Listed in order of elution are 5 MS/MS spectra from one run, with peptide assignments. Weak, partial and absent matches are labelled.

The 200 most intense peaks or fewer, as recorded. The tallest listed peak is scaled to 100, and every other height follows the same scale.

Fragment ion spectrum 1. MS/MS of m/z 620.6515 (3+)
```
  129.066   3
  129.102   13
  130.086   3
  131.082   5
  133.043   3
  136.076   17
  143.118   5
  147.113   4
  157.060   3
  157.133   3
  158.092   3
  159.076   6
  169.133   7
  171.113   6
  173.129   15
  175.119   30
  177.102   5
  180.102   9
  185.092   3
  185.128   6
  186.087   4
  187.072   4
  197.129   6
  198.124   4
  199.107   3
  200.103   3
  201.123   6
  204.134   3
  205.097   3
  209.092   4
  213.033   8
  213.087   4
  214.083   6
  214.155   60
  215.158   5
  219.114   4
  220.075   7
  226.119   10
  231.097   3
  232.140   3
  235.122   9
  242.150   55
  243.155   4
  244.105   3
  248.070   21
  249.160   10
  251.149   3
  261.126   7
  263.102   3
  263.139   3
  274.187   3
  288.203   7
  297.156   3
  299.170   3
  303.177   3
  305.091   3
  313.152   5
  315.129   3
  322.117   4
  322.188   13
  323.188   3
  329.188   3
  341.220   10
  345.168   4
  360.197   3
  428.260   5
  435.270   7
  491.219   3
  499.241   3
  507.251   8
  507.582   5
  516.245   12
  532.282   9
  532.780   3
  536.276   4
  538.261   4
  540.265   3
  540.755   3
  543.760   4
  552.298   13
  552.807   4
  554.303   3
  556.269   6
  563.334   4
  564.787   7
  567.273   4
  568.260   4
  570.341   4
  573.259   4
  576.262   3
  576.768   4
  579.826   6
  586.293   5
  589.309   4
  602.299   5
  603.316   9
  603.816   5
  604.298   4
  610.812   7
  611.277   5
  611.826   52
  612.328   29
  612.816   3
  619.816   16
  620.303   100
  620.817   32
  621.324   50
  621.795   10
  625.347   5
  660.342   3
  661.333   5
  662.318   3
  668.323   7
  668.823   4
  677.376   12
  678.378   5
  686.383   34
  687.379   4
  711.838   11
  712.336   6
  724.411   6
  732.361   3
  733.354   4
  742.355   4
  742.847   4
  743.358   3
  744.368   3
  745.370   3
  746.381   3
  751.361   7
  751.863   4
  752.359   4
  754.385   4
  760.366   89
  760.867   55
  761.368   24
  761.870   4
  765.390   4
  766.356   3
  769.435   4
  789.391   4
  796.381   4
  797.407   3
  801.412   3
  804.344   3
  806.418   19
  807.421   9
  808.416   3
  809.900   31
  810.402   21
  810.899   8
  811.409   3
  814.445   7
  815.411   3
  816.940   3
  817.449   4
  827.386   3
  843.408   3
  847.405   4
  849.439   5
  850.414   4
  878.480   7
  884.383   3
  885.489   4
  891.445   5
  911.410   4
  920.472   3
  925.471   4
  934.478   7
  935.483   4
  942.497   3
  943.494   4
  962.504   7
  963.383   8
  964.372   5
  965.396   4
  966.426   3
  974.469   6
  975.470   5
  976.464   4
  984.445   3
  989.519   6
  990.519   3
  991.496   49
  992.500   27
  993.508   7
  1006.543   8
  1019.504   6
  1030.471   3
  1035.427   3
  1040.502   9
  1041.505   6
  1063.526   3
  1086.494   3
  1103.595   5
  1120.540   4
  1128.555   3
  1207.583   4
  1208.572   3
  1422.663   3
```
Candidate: (+57.02)-AIVPSGASTGAHEAHELR
Estimated probability: 65%
Other possibilities: another sequence or form (35%)
Assigned peaks: 129.066 b1; 158.092 y1-NH3; 175.119 y1; 214.155 a2; 215.158 a2 M+1; 242.150 b2; 243.155 b2 M+1; 288.203 y2; 313.152 PSGA internal; 341.220 b3; 554.303 y4; 604.298 y11²⁺; 625.347 y5; 668.323 y13²⁺; 668.823 y13²⁺ M+1; 711.838 y14²⁺; 712.336 y14²⁺ M+1; 751.361 y15-H2O²⁺; 751.863 y15-H2O²⁺ M+1; 752.359 y15-H2O²⁺ M+2; 754.385 y6; 760.366 y15²⁺; 760.867 y15²⁺ M+1; 761.368 y15²⁺ M+2; 761.870 y15²⁺ M+3; 809.900 y16²⁺; 810.402 y16²⁺ M+1; 810.899 y16²⁺ M+2; 811.409 y16²⁺ M+3; 843.408 b17²⁺; 891.445 y7; 1019.504 y9; 1120.540 y10; 1207.583 y11; 1422.663 y14

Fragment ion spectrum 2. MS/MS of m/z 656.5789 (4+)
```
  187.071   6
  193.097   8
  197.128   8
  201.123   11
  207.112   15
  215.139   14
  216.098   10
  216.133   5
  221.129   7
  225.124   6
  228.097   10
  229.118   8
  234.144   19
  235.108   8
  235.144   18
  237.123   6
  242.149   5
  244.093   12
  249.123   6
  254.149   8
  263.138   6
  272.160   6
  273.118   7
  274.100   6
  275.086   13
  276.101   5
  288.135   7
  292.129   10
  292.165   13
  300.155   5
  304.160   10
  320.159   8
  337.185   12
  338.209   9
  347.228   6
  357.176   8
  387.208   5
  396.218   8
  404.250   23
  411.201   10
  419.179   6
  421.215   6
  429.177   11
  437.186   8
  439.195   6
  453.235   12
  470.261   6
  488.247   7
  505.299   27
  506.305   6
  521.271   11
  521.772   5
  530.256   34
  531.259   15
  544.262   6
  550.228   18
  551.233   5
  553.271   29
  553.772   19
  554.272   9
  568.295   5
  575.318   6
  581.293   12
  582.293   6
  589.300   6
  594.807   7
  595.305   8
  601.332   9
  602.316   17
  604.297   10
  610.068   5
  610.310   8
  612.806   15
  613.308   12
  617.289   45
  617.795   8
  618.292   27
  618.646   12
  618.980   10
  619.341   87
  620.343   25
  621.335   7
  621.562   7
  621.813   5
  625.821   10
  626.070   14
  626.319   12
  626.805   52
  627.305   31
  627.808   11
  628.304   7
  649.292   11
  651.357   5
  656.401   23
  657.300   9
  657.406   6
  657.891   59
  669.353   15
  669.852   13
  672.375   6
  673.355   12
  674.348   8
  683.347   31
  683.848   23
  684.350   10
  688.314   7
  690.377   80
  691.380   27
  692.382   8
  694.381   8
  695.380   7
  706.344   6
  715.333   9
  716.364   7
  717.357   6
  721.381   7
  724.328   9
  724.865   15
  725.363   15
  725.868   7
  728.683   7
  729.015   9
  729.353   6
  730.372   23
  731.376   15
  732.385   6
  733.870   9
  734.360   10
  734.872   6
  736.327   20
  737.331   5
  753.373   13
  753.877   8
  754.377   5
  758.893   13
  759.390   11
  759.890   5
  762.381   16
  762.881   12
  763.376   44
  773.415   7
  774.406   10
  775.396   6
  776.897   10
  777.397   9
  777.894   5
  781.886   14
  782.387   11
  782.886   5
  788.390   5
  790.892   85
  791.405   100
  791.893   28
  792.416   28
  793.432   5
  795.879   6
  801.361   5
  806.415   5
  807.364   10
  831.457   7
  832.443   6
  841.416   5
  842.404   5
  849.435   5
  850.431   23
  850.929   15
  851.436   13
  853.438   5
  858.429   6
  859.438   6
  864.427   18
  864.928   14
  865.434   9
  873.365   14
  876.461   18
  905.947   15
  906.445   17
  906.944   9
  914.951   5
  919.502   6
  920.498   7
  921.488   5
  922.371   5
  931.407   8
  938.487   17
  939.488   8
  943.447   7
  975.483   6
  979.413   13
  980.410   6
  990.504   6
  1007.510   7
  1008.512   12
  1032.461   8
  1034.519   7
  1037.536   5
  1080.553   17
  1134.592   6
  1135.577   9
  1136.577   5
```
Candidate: (+57.02)-ELGMPIIM(+15.99)HDFITGGFTANTGLSK
Estimated probability: 20%
Other possibilities: (+57.02)-ELGM(+15.99)PIIMHDFITGGFTANTGLSK (10%); another sequence or form (70%)
The site of the modification is ambiguous.
Assigned peaks, taking the likeliest candidate: 187.071 b1; 216.098 TGG internal; 216.133 y2-H2O; 234.144 y2; 272.160 a2; 273.118 NTG internal; 300.155 b2; 320.159 FTA internal; 347.228 y3; 357.176 b3; 387.208 y8-H2O²⁺; 396.218 y8²⁺; 404.250 y4; 505.299 y5; 506.305 y5 M+1; 568.295 y12-H2O²⁺; 601.332 y6-H2O; 602.316 y6-NH3; 619.341 y6; 620.343 y6 M+1; 672.375 y7-H2O; 673.355 y7-NH3; 690.377 y7; 691.380 y7 M+1; 692.382 y7 M+2; 773.415 y8-H2O; 774.406 y8-NH3; 793.432 b7-H2O; 938.487 y9; 939.488 y9 M+1; 1034.519 y11-H2O; 1135.577 y12-H2O; 1136.577 y12-H2O M+1

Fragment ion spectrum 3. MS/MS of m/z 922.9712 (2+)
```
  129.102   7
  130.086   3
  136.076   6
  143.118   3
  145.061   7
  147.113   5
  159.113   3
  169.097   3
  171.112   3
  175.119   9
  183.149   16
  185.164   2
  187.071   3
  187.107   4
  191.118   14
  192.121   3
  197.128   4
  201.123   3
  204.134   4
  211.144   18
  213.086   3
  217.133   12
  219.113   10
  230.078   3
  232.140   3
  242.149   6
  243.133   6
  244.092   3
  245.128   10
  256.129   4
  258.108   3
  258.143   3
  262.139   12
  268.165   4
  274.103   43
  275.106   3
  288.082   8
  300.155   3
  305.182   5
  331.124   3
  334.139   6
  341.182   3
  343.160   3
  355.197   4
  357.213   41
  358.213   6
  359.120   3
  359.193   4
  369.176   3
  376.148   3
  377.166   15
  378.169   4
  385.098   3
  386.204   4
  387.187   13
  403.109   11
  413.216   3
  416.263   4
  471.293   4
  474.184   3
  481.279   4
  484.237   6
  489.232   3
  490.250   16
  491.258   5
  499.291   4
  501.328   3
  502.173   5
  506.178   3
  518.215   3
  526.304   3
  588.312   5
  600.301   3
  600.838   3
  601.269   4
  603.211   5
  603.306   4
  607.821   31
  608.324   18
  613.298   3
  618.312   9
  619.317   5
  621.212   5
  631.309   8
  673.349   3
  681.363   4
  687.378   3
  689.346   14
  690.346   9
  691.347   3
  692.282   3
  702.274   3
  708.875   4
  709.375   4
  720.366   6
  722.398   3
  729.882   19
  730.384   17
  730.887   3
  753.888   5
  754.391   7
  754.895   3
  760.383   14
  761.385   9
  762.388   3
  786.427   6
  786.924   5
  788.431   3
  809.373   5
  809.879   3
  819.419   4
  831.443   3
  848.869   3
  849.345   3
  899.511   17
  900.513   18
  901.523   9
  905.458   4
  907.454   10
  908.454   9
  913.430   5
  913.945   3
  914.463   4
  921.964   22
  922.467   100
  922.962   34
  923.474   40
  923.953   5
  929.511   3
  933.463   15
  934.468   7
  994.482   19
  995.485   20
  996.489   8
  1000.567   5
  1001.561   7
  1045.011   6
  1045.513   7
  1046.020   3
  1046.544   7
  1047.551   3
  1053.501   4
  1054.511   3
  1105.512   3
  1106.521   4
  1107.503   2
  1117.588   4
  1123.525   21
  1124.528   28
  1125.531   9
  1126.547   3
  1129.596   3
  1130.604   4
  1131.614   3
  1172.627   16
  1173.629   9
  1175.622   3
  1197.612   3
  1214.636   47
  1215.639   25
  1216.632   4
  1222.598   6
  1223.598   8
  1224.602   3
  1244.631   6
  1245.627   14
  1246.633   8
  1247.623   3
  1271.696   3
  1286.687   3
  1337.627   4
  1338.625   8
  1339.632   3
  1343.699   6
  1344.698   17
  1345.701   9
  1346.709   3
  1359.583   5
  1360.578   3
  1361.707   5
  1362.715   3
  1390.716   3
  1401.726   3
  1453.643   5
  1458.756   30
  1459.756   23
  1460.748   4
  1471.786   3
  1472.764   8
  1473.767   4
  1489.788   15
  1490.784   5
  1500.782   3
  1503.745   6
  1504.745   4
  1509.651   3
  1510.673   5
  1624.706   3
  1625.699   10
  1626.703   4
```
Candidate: SGELPFPAINVNDSVTK(+57.02)
Estimated probability: 45%
Other possibilities: SGELPFPAINVND(+57.02)SVTK (20%); another sequence or form (35%)
The site of the modification is ambiguous.
Assigned peaks, taking the likeliest candidate: 145.061 b2; 187.107 y1-NH3; 204.134 y1; 274.103 b3; 275.106 b3 M+1; 300.155 GEL internal; 305.182 y2; 358.213 LPF internal; 359.193 a4; 369.176 b4-H2O; 387.187 b4; 413.216 PFPA internal; 484.237 b5; 526.304 PFPAI internal; 607.821 y11²⁺; 608.324 y11²⁺ M+1; 613.298 b6-H2O; 631.309 b6; 729.882 y13²⁺; 730.384 y13²⁺ M+1; 730.887 y13²⁺ M+2; 786.427 y14²⁺; 786.924 y14²⁺ M+1; 819.419 y7; 914.463 parent-NH3²⁺; 933.463 y8; 934.468 y8 M+1; 1046.544 y9; 1047.551 y9 M+1; 1117.588 y10; 1197.612 y11-NH3; 1214.636 y11; 1215.639 y11 M+1; 1216.632 y11 M+2; 1222.598 b12-NH3; 1223.598 b12-NH3 M+1; 1224.602 b12-NH3 M+2; 1337.627 b13-NH3; 1343.699 y12-H2O; 1361.707 y12; 1362.715 y12 M+1; 1458.756 y13; 1459.756 y13 M+1; 1460.748 y13 M+2

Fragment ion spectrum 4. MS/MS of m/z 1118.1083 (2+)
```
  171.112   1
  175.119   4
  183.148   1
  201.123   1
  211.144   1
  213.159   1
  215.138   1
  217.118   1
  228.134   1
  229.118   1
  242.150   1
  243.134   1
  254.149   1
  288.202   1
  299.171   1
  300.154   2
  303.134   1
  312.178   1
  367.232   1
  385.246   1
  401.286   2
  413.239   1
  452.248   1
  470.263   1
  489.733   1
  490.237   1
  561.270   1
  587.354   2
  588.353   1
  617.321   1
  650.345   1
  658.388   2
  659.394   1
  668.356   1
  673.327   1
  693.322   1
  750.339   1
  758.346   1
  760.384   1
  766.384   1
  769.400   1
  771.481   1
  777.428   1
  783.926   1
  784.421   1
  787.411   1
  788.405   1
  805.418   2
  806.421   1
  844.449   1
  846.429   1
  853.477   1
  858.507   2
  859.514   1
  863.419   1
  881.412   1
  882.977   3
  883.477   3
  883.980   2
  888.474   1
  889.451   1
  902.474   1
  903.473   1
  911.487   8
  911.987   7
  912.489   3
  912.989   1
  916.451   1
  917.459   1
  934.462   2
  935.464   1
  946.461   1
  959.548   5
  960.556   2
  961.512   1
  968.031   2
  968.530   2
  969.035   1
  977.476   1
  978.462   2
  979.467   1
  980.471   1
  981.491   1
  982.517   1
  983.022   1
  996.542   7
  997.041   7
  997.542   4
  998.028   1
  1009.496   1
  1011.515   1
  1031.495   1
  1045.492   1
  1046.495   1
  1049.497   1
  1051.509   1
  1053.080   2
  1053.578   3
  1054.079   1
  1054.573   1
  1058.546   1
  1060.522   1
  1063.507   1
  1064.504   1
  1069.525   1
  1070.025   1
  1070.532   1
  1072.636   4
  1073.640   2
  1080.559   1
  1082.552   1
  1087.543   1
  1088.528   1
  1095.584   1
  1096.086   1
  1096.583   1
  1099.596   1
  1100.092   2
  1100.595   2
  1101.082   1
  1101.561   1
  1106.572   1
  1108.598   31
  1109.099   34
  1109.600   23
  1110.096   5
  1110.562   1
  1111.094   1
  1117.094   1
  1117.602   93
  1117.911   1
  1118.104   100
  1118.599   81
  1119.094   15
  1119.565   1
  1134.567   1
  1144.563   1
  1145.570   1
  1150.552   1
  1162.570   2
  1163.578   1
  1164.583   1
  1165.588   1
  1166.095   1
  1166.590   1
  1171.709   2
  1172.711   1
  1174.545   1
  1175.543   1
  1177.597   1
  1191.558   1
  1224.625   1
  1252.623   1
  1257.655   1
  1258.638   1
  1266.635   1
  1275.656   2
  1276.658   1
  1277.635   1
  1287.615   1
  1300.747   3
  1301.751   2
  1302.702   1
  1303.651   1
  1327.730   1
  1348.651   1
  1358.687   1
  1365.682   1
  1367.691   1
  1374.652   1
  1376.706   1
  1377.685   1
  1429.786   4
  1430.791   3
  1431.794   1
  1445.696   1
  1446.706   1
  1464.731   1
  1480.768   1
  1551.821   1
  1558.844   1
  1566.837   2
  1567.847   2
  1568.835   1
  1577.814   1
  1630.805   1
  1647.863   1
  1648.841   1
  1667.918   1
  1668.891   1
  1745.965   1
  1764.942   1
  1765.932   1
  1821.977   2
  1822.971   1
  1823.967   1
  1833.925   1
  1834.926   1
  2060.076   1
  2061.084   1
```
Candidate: ELGLGPTHEEVITSLAGELLR at M+1
Estimated probability: 99%
Other possibilities: none
PTMs: none
Formula: C98H164N26O33
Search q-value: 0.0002
Assigned peaks: 171.112 LG internal; 175.119 y1; 201.123 SL internal; 213.159 VI internal; 215.138 a2; 228.134 GLG internal; 229.118 EV internal; 242.150 LAG internal; 243.134 b2; 288.202 y2; 300.154 b3; 385.246 a4; 401.286 y3; 413.239 b4; 452.248 b5-H2O; 470.263 b5; 587.354 y5; 588.353 y5 M+1; 650.345 b7-H2O; 658.388 y6; 659.394 y6 M+1; 668.356 b7; 693.322 PTHEEV internal; 771.481 y7; 777.428 a8; 783.926 y14²⁺; 784.421 y14²⁺ M+1; 787.411 b8-H2O; 805.418 b8; 806.421 b8 M+1; 858.507 y8; 859.514 y8 M+1; 882.977 y16²⁺; 883.477 y16²⁺ M+1; 883.980 y16²⁺ M+2; 902.474 y17-H2O²⁺; 911.487 y17²⁺; 911.987 y17²⁺ M+1; 912.489 y17²⁺ M+2; 912.989 y17²⁺ M+3; 916.451 b9-H2O; 917.459 b9-H2O M+1; 934.462 b9; 935.464 b9 M+1; 959.548 y9; 960.556 y9 M+1; 968.031 y18²⁺; 968.530 y18²⁺ M+1; 969.035 y18²⁺ M+2; 996.542 y19²⁺; 997.041 y19²⁺ M+1; 997.542 y19²⁺ M+2; 1045.492 b10-H2O; 1046.495 b10-H2O M+1; 1053.080 y20²⁺; 1053.578 y20²⁺ M+1; 1054.079 y20²⁺ M+2; 1054.573 y20²⁺ M+3; 1063.507 b10; 1064.504 b10 M+1; 1072.636 y10; 1073.640 y10 M+1; 1108.598 parent-H2O²⁺; 1109.099 parent-H2O²⁺ M+1; 1109.600 parent-H2O²⁺ M+2; 1110.096 parent-H2O²⁺ M+3; 1117.602 parent²⁺; 1118.104 parent²⁺ M+1; 1118.599 parent²⁺ M+2; 1119.094 parent²⁺ M+3; 1144.563 b11-H2O; 1145.570 b11-H2O M+1; 1162.570 b11; 1163.578 b11 M+1; 1164.583 b11 M+2; 1165.588 b11 M+3; 1171.709 y11; 1172.711 y11 M+1; 1257.655 b12-H2O; 1275.656 b12; 1276.658 b12 M+1; 1300.747 y12; 1301.751 y12 M+1; 1358.687 b13-H2O; 1376.706 b13; 1429.786 y13; 1430.791 y13 M+1; 1431.794 y13 M+2; 1566.837 y14; 1567.847 y14 M+1; 1647.863 b16; 1764.942 y16; 1765.932 y16 M+1; 1821.977 y17; 1822.971 y17 M+1; 1823.967 y17 M+2; 1833.925 b18; 1834.926 b18 M+1; 2060.076 b20; 2061.084 b20 M+1

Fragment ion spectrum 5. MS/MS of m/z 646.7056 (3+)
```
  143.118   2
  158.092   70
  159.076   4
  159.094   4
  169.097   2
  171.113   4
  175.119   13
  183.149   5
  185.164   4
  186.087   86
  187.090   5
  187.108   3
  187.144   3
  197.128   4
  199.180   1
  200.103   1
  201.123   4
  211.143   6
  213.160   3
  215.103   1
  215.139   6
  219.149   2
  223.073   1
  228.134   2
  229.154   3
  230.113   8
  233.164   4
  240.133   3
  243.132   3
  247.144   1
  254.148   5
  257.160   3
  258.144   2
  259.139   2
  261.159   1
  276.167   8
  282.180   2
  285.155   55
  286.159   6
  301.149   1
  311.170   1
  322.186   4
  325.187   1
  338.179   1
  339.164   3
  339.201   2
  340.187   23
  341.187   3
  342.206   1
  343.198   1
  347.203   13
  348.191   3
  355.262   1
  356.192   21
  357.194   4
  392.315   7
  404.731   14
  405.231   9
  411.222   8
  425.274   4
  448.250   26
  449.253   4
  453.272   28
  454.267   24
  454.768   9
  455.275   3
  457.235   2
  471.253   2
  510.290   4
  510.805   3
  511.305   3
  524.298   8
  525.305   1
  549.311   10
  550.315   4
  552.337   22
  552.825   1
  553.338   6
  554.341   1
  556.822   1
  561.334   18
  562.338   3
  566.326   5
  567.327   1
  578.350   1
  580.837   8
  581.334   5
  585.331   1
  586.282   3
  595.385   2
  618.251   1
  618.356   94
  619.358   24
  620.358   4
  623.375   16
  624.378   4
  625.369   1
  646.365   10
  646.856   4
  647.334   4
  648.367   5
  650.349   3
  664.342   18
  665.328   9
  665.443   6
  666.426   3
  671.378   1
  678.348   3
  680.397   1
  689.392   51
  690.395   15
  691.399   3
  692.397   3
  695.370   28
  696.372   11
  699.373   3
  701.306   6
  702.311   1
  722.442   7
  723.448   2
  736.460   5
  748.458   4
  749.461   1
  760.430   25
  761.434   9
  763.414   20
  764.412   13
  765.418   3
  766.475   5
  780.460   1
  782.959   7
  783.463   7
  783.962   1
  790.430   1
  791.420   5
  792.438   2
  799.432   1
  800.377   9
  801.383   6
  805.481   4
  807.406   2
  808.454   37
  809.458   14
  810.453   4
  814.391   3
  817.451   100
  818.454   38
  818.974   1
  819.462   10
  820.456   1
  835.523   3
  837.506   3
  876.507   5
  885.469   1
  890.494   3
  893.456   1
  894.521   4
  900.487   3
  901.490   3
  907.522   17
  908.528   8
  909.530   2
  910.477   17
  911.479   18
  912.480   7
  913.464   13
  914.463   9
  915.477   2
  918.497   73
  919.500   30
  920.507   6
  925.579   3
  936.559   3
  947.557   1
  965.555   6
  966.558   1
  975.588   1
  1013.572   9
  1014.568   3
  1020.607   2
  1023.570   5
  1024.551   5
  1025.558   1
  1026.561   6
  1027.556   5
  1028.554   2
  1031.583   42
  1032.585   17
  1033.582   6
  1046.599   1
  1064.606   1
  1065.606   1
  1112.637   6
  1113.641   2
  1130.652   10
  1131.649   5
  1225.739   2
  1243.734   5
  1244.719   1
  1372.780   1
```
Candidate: (+57.02)-GAVAPLELVLTGAAGLTATR
Estimated probability: 50%
Other possibilities: another sequence or form (50%)
Assigned peaks: 143.118 AV-CO internal; 158.092 a2; 159.076 TG internal; 159.094 a2 M+1; 169.097 AP internal; 171.113 AV internal; 175.119 y1; 183.149 PL-CO internal; 185.164 LV-CO internal; 186.087 b2; 187.090 b2 M+1; 187.144 LT-CO internal; 197.128 LT-H2O internal; 200.103 GAA internal; 211.143 PL internal; 213.160 LV internal; 215.139 LT internal; 230.113 TGA internal; 243.132 LE internal; 257.160 a3; 259.139 y2-NH3; 276.167 y2; 282.180 APL internal; 285.155 b3; 286.159 b3 M+1; 301.149 TGAA internal; 338.179 b4-H2O; 339.201 AVAP internal; 340.187 PLE internal; 341.187 PLE internal M+1; 343.198 LTGA internal; 347.203 y3; 356.192 b4; 357.194 b4 M+1; 411.222 APLE internal; 448.250 y4; 449.253 y4 M+1; 453.272 PLEL internal; 552.337 PLELV internal; 553.338 PLELV internal M+1; 554.341 PLELV internal M+2; 556.822 y12-H2O²⁺; 561.334 y5; 562.338 y5 M+1; 566.326 b6; 567.327 b6 M+1; 618.356 y6; 619.358 y6 M+1; 620.358 y6 M+2; 671.378 y7-H2O; 689.392 y7; 690.395 y7 M+1; 691.399 y7 M+2; 692.397 y7 M+3; 695.370 b7; 696.372 b7 M+1; 760.430 y8; 761.434 y8 M+1; 780.460 a8; 782.959 y16-H2O²⁺; 783.463 y16-H2O²⁺ M+1; 783.962 y16-H2O²⁺ M+2; 799.432 y9-H2O; 808.454 b8; 809.458 b8 M+1; 817.451 y9; 818.454 y9 M+1; 819.462 y9 M+2; 900.487 y10-H2O; 907.522 b9; 908.528 b9 M+1; 909.530 b9 M+2; 918.497 y10; 919.500 y10 M+1; 920.507 y10 M+2; 1013.572 y11-H2O; 1014.568 y11-H2O M+1; 1020.607 b10; 1031.583 y11; 1032.585 y11 M+1; 1033.582 y11 M+2; 1112.637 y12-H2O; 1113.641 y12-H2O M+1; 1130.652 y12; 1131.649 y12 M+1; 1243.734 y13; 1372.780 y14

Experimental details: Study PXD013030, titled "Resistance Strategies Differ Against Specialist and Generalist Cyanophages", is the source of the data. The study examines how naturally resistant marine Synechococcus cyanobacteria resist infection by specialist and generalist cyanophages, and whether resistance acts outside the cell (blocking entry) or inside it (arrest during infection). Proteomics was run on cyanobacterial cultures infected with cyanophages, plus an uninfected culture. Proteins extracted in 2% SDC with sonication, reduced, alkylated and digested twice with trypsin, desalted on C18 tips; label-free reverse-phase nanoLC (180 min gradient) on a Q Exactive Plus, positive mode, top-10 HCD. The sample: organism: Synechococcus; treatment: uninfected. Protease for the digest: trypsin. Ions fragmented via HCD.